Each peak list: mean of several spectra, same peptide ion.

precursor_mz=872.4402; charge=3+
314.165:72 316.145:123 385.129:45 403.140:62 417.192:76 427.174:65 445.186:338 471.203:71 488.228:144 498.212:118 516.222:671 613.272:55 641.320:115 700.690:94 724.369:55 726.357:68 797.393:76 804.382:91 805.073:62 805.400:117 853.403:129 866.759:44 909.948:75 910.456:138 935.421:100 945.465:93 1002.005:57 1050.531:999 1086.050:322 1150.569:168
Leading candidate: SDLEAPIAIRPTSETVMYPYFSK, probability 90%
PTMs: none
Chemical formula: C119H183N27O37S
Calculated mass: 2614.2989 Da
Explained intensity: 93%
Backbone bonds with an ion: 11 of 22
Annotation:
  641.320 y5
  804.382 y6 +Y
  935.421 y7 +M
  853.403 y14^2+
  909.948 y15^2+ +I
  945.465 y16^2+ +A
  1002.005 y17^2+ +I
  1050.531 y18^2+ +P
  1086.050 y19^2+ +A
  1150.569 y20^2+ +E
  805.073 y21^3+ +L
  316.145 b3 +SDL
  445.186 b4 +E
  516.222 b5 +A
  613.272 b6 +P
  726.357 b7 +I
  797.393 b8 +A
  427.174 b4-H2O
  498.212 b5-H2O
  417.192 a4
  488.228 a5
  866.759 prec-NH3^3+
  314.165 int. LEA
  805.400 y21^3+ iso1
  910.456 y15^2+ iso1

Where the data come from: Sample source (organism): Zea mays. Method used for fragmentation: CID.